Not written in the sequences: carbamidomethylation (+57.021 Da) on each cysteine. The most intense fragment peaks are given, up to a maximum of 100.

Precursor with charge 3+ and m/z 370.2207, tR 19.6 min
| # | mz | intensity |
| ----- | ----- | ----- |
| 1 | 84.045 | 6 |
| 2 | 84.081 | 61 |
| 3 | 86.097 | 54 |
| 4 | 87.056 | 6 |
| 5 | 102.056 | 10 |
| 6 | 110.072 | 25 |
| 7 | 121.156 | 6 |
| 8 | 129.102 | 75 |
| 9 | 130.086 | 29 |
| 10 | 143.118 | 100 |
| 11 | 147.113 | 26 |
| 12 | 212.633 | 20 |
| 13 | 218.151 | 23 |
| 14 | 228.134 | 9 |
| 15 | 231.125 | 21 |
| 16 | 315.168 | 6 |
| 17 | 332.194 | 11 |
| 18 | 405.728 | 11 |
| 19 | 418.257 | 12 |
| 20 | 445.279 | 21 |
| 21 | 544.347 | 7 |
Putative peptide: GIKHEVLNAK (0.99)
Modifications: none
Chemical formula: C49H85N15O14
Intensity explained: 91%
Cleavages seen: 6 of 9
Precursor neutral mass: 1107.640 Da
Order taken from the database: G1-K3, H4-E5
Ion assignments:
| m/z | ion |
|---|---|
| 147.113 | y1 |
| 218.151 | y2 |
| 332.194 | y3 |
| 445.279 | y4 |
| 544.347 | y5 |
| 405.728 | y7++ |
| 129.102 | y1-H2O |
| 130.086 | y1-NH3 |
| 315.168 | y3-NH3 |
| 418.257 | b4-H2O |
| 143.118 | a2 |
| 228.134 | int(LN) |
| 84.045 | imm(E-H2O) |
| 84.081 | imm(K-NH3) |
| 86.097 | imm(L/I) |
| 87.056 | imm(N) |
| 102.056 | imm(E) |
| 110.072 | imm(H) |

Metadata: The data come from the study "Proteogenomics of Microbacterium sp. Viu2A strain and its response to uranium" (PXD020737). Taxonomy: Microbacterium sp. Experimental condition: strain: Viu2A. Proteolysis: trypsin. The instrument was Q Exactive HF.